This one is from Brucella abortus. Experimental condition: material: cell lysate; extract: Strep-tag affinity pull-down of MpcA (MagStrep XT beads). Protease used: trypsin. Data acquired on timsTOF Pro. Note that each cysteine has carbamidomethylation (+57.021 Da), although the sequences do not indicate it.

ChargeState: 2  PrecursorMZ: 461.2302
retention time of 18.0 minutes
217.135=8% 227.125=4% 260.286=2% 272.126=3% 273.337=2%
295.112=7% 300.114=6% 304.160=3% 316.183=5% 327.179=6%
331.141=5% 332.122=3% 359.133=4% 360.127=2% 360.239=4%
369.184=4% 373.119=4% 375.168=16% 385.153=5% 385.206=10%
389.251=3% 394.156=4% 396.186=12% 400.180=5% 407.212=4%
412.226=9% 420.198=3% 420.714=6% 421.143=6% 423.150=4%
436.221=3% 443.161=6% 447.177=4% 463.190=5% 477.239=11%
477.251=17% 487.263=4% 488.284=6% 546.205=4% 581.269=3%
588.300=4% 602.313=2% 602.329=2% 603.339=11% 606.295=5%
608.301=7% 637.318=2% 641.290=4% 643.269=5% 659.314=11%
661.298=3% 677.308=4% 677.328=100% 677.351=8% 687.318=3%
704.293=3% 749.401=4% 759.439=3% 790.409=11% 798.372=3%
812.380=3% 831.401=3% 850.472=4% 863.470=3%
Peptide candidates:
  MIAEAMQK (98%)
Mods: none
Chemical formula: C38H68N10O12S2
Calculated monoisotopic mass: 920.4460 Da
Precursor mass error: -0.1 ppm
Bond coverage: 4 of 7
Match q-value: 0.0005
From protein: Chaperonin GroEL (groEL, P0CB35)
Location: 161-168
Protein's organism: Brucella abortus
Observed mass: 920.446 Da
Order not fixed by the main ion series: A5-K8
Fragment ions: 217.135 a2, 227.125 b2-H2O, 272.126 int(AEA), 331.141 int(AMQ), 385.206 int(IAEA), 477.251 y4, 606.295 y5, 659.314 y6-H2O, 677.328 y6, 790.409 y7